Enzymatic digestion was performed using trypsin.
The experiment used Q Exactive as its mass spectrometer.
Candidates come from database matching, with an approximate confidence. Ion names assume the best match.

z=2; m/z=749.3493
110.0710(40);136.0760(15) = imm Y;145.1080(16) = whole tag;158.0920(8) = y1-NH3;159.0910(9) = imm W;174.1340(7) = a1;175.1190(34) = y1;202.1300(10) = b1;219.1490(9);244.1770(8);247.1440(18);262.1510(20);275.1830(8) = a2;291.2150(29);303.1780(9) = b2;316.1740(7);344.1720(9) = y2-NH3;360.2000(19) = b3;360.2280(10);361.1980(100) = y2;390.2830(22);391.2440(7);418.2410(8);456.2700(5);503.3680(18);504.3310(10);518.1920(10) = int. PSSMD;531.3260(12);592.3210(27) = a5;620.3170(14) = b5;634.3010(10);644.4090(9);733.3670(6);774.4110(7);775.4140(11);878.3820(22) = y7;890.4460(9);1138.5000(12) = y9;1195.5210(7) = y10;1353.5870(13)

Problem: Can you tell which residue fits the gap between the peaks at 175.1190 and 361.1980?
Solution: With a residue mass of 186.0793, tryptophan (W) matches the gap of 186.0790.

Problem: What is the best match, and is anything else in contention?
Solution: (itraq4)-GTGPYPSSMDWR
Confidence: near certain

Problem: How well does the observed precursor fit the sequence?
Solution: Referenced to the computed m/z of 749.3493, the error is 0.0 ppm.

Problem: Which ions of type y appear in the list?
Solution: y1, y2, y7, y9 and y10.